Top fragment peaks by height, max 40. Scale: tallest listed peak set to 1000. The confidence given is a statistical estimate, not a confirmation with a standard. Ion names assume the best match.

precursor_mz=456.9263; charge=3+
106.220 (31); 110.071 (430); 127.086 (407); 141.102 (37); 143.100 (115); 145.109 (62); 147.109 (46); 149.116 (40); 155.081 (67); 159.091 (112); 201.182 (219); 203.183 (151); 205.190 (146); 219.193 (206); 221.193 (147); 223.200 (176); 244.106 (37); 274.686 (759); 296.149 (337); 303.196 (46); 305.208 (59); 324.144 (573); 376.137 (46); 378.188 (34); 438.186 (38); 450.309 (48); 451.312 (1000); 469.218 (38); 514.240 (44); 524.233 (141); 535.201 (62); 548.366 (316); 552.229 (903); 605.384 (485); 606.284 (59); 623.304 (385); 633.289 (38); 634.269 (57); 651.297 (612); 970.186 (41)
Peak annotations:
- 451.31: y1 +K(+304.21)
- 548.37: y2 +P
- 274.69: y2 2+
- 605.38: y3 +G
- 303.20: y3 2+
- 324.14: b2 +HW
- 438.19: b4 +GG
- 552.23: b5 +N
- 651.30: b6 +V
- 535.20: b5-NH3
- 633.29: b6-H2O
- 634.27: b6-NH3
- 296.15: a2
- 524.23: a5
- 623.30: a6
- 127.09: internal GP-CO
- 155.08: internal GP
- 244.11: internal WG
- 110.07: H immonium
- 159.09: W immonium
- 305.21: tag ion
Best candidate: HWGGNVLGPK(+304.21)
P(correct): 99%
Mass error: -3.4 ppm; Explained intensity: 80%; Bonds covered: 7 of 9; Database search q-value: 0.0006; Measured neutral mass: 1367.757 Da

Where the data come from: Enzymatic digestion was performed using trypsin. What were the spectra measured on? Q Exactive.